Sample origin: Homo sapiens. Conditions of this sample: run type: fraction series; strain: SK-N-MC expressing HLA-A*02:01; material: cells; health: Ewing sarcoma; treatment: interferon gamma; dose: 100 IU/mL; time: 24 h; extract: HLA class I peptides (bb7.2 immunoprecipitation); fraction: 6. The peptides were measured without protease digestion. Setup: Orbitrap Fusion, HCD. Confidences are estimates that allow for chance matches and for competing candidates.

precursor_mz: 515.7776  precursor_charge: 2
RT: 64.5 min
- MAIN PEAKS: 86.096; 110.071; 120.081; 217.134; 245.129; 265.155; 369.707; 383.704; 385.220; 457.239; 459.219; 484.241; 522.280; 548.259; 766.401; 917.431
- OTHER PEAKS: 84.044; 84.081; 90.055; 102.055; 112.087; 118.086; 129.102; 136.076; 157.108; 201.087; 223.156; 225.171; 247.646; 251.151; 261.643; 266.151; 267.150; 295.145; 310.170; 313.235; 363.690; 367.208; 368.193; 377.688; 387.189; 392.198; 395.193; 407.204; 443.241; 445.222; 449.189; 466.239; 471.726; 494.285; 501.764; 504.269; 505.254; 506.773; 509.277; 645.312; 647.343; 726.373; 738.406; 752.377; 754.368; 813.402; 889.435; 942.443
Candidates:
1. RLDHPFFV - 0.99
Modified residues: none; Elemental formula: C50H71N13O11; Cleavages seen: 5 of 7; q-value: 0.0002; Neutral mass: 1029.541 Da; Order not shown by the fragments: R1-D3
Identified fragments: 86.096 is imm L/I; 110.071 is imm H; 112.087 is imm R-NH3; 118.086 is y1+; 120.081 is imm F; 217.134 is int(PF-CO); 245.129 is int(PF); 261.643 is b4++; 265.155 is y2+; 267.150 is int(FF-CO); 295.145 is int(FF); 310.170 is b5++; 367.208 is b3-H2O+; 368.193 is b3-NH3+; 383.704 is b6++; 385.220 is b3+; 392.198 is int(PFF); 457.239 is b7++; 494.285 is a4+; 504.269 is b4-H2O+; 505.254 is b4-NH3+; 506.773 is prec-H2O++; 509.277 is y4+; 522.280 is b4+; 738.406 is a6+; 766.401 is b6+